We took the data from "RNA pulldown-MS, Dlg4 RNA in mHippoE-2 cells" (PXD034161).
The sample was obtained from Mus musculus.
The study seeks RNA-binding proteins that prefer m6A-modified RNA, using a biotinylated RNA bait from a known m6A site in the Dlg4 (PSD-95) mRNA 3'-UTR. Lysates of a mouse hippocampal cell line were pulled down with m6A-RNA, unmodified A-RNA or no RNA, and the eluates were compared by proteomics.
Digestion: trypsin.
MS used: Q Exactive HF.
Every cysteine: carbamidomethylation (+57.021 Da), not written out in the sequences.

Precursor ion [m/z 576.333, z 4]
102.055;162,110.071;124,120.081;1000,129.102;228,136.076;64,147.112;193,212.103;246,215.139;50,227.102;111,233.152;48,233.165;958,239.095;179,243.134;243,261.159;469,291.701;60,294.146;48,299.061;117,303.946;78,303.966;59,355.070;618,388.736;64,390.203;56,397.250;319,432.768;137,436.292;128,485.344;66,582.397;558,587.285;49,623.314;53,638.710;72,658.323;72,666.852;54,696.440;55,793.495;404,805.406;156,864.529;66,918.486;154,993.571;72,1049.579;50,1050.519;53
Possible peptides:
* FLEPEKPELILEAPNPPLKK [0.90]
Modifications: none | Monoisotopic mass: 2301.2984 Da | Share of listed intensity explained: 73% | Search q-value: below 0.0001 | Measured neutral mass: 2301.303 Da | Residues the ladder does not order: F1-L2, P4-L11, P17-K19
Fragment ions: F immonium (120.08), a2 (233.17), y5 (582.40), b2 (261.16), y7 (793.50), y7^2 (397.25), int. PN (212.10), int. LE (243.13), y1-H2O (129.10), y1 (147.11), E immonium (102.06), y8^2 (432.77), int. PPLK (436.29), int. EP (227.10), y9 (993.57), y8 (864.53), y4 (485.34), y7-NH3^2 (388.74), y5^2 (291.70), b3 (390.20), y6 (696.44), int. LE-CO (215.14)